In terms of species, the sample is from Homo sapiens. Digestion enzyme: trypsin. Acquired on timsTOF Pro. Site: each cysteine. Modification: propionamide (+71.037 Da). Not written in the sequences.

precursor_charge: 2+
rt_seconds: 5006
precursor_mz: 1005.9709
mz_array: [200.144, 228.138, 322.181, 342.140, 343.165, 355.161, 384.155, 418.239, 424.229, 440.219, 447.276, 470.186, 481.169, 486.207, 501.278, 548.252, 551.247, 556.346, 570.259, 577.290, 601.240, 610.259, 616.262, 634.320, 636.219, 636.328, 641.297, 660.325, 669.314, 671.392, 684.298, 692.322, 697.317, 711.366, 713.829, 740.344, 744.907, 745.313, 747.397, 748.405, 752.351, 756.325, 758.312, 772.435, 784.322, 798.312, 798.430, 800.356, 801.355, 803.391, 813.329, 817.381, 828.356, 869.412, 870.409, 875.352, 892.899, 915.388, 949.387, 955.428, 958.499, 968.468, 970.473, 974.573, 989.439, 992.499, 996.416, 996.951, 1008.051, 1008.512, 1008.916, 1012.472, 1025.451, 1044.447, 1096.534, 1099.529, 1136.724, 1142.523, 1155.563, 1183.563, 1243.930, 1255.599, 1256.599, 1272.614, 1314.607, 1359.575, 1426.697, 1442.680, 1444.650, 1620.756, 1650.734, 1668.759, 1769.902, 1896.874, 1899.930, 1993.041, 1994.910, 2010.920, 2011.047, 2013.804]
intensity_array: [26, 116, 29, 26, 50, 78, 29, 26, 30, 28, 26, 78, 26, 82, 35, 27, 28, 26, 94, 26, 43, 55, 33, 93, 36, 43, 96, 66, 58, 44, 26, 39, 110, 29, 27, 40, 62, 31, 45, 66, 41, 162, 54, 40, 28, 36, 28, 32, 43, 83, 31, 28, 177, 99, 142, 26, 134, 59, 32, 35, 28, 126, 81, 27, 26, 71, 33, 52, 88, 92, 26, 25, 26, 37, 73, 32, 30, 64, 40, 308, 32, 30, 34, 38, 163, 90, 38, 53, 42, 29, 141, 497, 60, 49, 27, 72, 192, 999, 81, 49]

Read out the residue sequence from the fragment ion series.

For the precursor at m/z 1005.9709 in charge state 2+, the neutral mass is 2009.927 Da.

y ions read from the C-terminal end; the starting point is water plus a proton (19.018):
y? 570.259: +551.241 = a gap, left open
y? 641.297: +71.038 = A
y? 756.325: +115.028 = D
y? 869.412: +113.087 = L/I
y? 968.468: +99.056 = V
y? 1096.534: +128.066 = Q
y? 1183.563: +87.029 = S
y? 1314.607: +131.044 = M
y? 1442.680: +128.073 = Q
y? 1668.759: +226.079 = maybe E + P; order not shown
y? 1896.874: +228.115 = maybe D + L/I, or E + V; order not shown
What remains between the final y ion and the whole peptide (MH+)? 114.06 = N

b series, read from the N-terminus, starting from a proton (1.007):
b2 228.138: +227.131 = maybe A + R, or L/I + N, or Q + V; order not shown
b3 343.165: +115.027 = D
b4 440.219: +97.054 = P
b6 697.317: +257.098 = maybe A + W, or E + Q; order not shown
b7 828.356: +131.039 = M
b8 915.388: +87.032 = S
b10 1142.523: +227.135 = maybe A + R, or L/I + N, or Q + V; order not shown
b11 1255.599: +113.076 = L/I

Joining the ladders at b 228.138 and y 1896.874: 113.07 = L/I
Joining the ladders at b 440.219 and y 1442.680: 129.04 = E

Sequence with mass gaps: NLDPEQMSQVLDA[gap 551.241]. L = Leu or Ile.

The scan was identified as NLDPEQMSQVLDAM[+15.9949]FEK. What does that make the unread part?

551.241 = M[+15.9949]FEK (calculated 551.241)
Its calculated mass is 2009.907 Da, and the precursor gives 2009.927.

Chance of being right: 0.99
Peak labels: 228.138 -> b2 | 343.165 -> b3 | 355.161 -> int(PEQ) | 440.219 -> b4 | 470.186 -> int(DPEQ) | 551.247 -> b5-H2O | 570.259 -> y4 | 641.297 -> y5 | 692.322 -> y6-CH4SO | 697.317 -> b6 | 756.325 -> y6 | 800.356 -> a7 | 828.356 -> b7 | 869.412 -> y7 | 915.388 -> b8 | 968.468 -> y8 | 996.951 -> precursor-H2O++ | 1096.534 -> y9 | 1142.523 -> b10 | 1183.563 -> y10 | 1255.599 -> b11 | 1256.599 -> b11 M+1 | 1314.607 -> y11 | 1442.680 -> y12 | 1650.734 -> y14-H2O | 1668.759 -> y14 | 1896.874 -> y16 | 2010.920 -> precursor